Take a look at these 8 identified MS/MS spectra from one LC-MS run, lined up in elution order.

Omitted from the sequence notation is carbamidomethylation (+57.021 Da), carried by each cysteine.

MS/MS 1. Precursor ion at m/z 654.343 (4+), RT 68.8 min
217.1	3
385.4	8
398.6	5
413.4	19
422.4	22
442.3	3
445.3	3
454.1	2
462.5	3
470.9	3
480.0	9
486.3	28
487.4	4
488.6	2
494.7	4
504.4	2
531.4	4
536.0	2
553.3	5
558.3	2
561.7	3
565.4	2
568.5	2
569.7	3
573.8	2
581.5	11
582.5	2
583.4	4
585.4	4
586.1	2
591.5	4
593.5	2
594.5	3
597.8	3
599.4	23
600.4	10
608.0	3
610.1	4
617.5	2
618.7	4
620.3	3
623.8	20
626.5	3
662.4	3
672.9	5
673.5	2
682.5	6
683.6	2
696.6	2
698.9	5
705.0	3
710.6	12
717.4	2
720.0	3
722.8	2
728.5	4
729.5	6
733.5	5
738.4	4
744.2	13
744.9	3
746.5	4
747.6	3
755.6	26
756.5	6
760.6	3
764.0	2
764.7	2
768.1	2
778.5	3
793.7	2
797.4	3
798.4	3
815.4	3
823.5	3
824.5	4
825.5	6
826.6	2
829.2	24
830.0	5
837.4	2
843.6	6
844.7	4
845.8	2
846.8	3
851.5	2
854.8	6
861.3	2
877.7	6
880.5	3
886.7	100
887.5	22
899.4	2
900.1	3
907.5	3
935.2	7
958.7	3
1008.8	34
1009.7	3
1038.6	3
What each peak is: y3 at 385.4, y7++ at 422.4, y8++ at 480.0, y4 at 486.3, y4 isotope at 487.4, b5 at 568.5, y5-H2O at 581.5, y5 at 599.4, y5 isotope at 600.4, b16+++ at 623.8, b6 at 682.5, y6-H2O at 728.5, b19+++ at 744.2, y6 at 746.5, b13++ at 755.6, y7-H2O at 825.5, y7-H2O isotope at 826.6, b14++ at 829.2, y7 at 843.6, y7 isotope at 844.7, b15++ at 886.7, b17++ at 1008.8
Putative peptide: RQSPVNIETSHM(+15.99)IFDPFLTPLR
Confidence: 0.99

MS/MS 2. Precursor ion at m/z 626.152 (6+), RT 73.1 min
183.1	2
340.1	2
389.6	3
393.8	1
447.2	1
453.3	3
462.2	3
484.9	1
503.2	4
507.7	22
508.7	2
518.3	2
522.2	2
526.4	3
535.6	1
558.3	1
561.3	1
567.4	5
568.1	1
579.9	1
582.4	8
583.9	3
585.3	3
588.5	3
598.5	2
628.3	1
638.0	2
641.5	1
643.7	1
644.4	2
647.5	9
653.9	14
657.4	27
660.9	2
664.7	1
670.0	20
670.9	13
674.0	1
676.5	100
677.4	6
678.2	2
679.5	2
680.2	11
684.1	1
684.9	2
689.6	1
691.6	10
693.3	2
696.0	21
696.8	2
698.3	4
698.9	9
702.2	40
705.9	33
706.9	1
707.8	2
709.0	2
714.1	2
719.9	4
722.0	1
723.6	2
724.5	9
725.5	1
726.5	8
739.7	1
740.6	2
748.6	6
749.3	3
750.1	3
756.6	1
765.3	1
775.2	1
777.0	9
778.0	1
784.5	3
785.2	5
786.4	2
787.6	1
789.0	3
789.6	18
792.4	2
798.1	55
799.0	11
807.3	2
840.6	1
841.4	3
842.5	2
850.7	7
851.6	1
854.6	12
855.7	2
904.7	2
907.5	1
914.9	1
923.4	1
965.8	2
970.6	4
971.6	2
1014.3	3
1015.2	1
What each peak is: y12++ at 670.0, y18+++ at 676.5, y14++ at 777.0, b14-H2O++ at 798.1, b15-H2O++ at 854.6
Putative peptide: EVELKPYIAAHFDVLPTEFTLGDDKHYGGFTNK
Confidence: 0.99

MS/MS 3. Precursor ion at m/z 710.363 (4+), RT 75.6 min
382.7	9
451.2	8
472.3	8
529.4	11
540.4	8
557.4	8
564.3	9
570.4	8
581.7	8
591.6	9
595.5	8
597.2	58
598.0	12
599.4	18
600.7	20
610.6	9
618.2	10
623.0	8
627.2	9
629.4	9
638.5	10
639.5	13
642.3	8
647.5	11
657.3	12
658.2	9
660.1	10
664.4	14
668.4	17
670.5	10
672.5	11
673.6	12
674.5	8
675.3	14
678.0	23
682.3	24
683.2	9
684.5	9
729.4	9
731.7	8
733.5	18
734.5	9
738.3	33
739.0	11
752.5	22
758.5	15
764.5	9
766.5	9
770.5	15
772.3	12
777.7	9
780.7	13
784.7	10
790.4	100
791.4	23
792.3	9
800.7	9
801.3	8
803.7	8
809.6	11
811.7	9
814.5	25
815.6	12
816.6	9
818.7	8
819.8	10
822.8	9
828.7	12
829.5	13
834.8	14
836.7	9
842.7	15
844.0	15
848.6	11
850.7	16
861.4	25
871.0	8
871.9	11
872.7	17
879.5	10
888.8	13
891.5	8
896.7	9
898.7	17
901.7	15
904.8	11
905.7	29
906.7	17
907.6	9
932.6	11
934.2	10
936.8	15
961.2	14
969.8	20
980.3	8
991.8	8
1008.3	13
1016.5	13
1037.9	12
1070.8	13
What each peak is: y4-H2O at 472.3, b5 at 570.4, y5 at 618.2, b6 at 657.3, y6 at 733.5, y6 isotope at 734.5, y14++ at 738.3, b7 at 770.5, b14++ at 780.7, y7 at 790.4, y7 isotope at 791.4, y16++ at 848.6, y8 at 861.4, b8 at 901.7, y17++ at 905.7, y18++ at 969.8
Putative peptide: QTIQVSLMQNGYPVISAFAGDQDVTR
Confidence: 0.99

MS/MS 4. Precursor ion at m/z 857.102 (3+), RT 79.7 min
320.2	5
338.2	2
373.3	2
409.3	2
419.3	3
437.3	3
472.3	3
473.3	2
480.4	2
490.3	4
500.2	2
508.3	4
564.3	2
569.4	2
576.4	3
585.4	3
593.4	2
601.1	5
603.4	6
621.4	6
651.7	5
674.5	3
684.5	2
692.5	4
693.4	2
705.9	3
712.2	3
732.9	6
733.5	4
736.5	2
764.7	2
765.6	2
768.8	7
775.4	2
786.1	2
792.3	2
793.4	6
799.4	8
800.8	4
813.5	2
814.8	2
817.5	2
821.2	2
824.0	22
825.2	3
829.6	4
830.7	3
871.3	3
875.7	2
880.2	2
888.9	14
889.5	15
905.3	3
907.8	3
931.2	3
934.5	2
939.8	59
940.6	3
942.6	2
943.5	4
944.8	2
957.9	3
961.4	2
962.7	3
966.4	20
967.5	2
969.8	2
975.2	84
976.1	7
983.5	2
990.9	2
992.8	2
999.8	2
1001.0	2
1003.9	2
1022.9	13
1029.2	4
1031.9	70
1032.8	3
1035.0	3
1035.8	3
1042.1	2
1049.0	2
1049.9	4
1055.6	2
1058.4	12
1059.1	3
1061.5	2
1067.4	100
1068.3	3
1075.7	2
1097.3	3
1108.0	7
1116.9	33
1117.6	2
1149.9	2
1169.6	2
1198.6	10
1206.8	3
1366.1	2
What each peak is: b3 at 338.2, b4-H2O at 419.3, b4 at 437.3, b5-H2O at 490.3, b5 at 508.3, b6-H2O at 603.4, b6 at 621.4, b7 at 692.5, b7 isotope at 693.4, y20+++ at 799.4, y6 at 829.6, y6 isotope at 830.7, y14++ at 888.9, y15++ at 939.8, y16++ at 975.2, y17-H2O++ at 1022.9, y17++ at 1031.9, y18-H2O++ at 1058.4, y18++ at 1067.4, y19++ at 1116.9, y20++ at 1198.6
Putative peptide: SSYVALATLQAYTSM(+15.99)HLFFQFK
Confidence: 0.99

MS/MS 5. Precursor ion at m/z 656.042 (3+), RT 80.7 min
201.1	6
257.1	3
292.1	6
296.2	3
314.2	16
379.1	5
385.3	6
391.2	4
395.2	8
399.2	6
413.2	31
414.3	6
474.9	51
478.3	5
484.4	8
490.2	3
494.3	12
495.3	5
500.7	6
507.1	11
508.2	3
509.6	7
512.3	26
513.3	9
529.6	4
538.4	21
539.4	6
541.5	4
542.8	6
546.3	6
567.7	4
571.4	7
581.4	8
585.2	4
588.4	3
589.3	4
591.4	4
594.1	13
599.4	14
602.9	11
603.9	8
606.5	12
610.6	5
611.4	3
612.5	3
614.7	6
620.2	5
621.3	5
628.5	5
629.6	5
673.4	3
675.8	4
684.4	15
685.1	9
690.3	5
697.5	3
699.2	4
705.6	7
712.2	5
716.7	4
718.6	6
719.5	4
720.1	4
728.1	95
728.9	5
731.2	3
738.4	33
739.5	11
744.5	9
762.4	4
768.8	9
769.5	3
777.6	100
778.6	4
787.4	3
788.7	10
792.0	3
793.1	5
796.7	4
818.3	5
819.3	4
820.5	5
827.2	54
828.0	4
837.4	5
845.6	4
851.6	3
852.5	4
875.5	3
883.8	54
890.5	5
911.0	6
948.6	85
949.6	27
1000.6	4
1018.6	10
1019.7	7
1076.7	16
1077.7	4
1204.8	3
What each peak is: b2 at 201.1, b3-H2O at 296.2, b3 at 314.2, y3 at 391.2, b4-H2O at 395.2, b4 at 413.2, b4 isotope at 414.3, y8++ at 474.9, b5-H2O at 494.3, b5 at 512.3, b5 isotope at 513.3, y4 at 538.4, y4 isotope at 539.4, b6-H2O at 581.4, y10-H2O++ at 594.1, b6 at 599.4, y10++ at 602.9, y11++ at 684.4, y12++ at 728.1, y6 at 738.4, y6 isotope at 739.5, b7-H2O at 744.5, b7 at 762.4, y13++ at 777.6, b14++ at 788.7, y14++ at 827.2, y15++ at 883.8, b8 at 890.5, y8 at 948.6, y8 isotope at 949.6, b9 at 1018.6, b9 isotope at 1019.7, y9 at 1076.7, y9 isotope at 1077.7
Putative peptide: SLLVVSYQQPLSIFMLK
Confidence: 0.99

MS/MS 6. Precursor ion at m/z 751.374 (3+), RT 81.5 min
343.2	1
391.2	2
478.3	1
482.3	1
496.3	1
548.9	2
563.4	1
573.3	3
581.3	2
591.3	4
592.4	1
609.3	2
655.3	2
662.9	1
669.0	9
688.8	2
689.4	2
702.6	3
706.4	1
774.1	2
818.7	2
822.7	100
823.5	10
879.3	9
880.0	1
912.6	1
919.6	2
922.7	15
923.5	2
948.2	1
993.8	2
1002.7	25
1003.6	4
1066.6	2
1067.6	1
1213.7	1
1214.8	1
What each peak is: b3-H2O at 391.2, b4 at 496.3, y13+++ at 548.9, b5-H2O at 591.3, b5-H2O isotope at 592.4, b5 at 609.3, y5 at 655.3, y16+++ at 669.0, y17+++ at 702.6, b6 at 706.4, y12++ at 774.1, y13++ at 822.7, y14++ at 879.3, y7 at 919.6, y15++ at 922.7, y16++ at 1002.7, y8 at 1066.6, y8 isotope at 1067.6, y9 at 1213.7, y9 isotope at 1214.8
Putative peptide: FTCSIPGIYFFTYHVLMR
Confidence: 0.99

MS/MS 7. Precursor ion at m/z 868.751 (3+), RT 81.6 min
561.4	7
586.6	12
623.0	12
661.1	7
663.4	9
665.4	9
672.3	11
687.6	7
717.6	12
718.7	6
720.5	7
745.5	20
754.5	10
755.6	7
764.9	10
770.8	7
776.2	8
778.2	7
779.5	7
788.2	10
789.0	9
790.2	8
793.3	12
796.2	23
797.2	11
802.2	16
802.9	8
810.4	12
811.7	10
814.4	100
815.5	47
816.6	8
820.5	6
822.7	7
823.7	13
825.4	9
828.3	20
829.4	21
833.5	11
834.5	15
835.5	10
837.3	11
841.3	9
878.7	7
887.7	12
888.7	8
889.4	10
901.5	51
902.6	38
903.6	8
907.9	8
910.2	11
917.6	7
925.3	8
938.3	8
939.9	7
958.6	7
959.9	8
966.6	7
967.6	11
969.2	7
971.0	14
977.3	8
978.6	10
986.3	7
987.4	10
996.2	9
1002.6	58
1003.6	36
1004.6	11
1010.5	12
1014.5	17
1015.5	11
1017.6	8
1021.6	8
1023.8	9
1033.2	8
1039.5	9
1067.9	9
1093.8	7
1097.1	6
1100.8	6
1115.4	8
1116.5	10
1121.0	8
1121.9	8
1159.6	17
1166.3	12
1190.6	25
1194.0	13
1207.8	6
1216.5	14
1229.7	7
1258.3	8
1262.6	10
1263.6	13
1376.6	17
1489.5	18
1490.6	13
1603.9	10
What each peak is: b5 at 665.4, y13++ at 672.3, y14++ or b12++ at 745.5, y15++ at 796.2, y7 at 814.4, y7 isotope at 815.5, b6 at 828.3, y16++ at 889.4, y8 at 901.5, y9 at 1002.6, y9 isotope at 1003.6, b7 at 1014.5, b7 isotope at 1015.5, b8 at 1115.4, y20++ at 1166.3, y12 at 1229.7, b9 at 1262.6, b12 at 1489.5, b12 isotope at 1490.6
Putative peptide: ICFDEYWTM(+15.99)IGGITSPMANLIR
Confidence: 0.99

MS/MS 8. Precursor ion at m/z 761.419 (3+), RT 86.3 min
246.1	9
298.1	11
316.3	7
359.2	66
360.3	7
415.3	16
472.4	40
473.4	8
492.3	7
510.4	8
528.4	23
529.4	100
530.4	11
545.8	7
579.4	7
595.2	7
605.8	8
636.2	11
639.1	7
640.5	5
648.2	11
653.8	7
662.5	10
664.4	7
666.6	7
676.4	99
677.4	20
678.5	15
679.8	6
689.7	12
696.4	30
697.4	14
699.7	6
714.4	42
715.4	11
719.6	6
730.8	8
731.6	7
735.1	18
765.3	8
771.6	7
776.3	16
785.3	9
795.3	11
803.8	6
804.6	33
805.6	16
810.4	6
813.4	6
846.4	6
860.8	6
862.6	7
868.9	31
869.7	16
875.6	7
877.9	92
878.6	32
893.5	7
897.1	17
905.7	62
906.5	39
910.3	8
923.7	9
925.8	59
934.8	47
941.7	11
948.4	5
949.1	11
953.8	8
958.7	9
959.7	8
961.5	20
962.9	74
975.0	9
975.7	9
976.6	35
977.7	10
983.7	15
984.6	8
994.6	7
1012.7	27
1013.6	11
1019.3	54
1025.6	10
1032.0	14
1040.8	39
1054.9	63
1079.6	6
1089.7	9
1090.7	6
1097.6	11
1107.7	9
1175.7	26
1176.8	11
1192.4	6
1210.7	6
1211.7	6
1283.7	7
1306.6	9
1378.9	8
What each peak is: y2 at 246.1, b3-H2O at 298.1, b3 at 316.3, y3 at 359.2, y3 isotope at 360.3, b4 at 415.3, y4 at 472.4, y4 isotope at 473.4, b5-H2O at 510.4, b5 at 528.4, y5 at 529.4, y5 isotope at 530.4, b11-H2O++ at 579.4, y11++ at 636.2, b12++ at 653.8, y12-H2O++ at 662.5, y6 at 676.4, y6 isotope at 677.4, b13++ at 689.7, b6-H2O at 696.4, b6-H2O isotope at 697.4, b6 at 714.4, b6 isotope at 715.4, b7 at 771.6, y15++ at 785.3, y7 at 804.6, y7 isotope at 805.6, b8-H2O at 810.4, y16++ or b16++ at 877.9, b17-H2O++ at 897.1, y8 or b17++ at 905.7, y17++ at 934.8, b9 at 941.7, y9-H2O at 958.7, b18++ at 962.9, y18-H2O++ at 975.0, y9 at 976.6, y9 isotope at 977.7, b10-H2O at 994.6, b10 at 1012.7, b10 isotope at 1013.6, b19++ at 1019.3, y19++ at 1040.8, b20++ at 1054.9, y10 at 1107.7, b11 at 1175.7, b11 isotope at 1176.8, b12 at 1306.6
Putative peptide: TTLVLWGGLAYMATQFGILAR
Confidence: 0.99

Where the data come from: The study's record names Mus musculus and Rattus norvegicus. Sample conditions: material: brain membrane fraction; treatment: affinity purification with anti-NRX1-3; method: Orbitrap Elite, CID top10. The proteins had been digested by trypsin. The experiment used CID for fragmentation. Fragment tolerance: 0.5 m/z.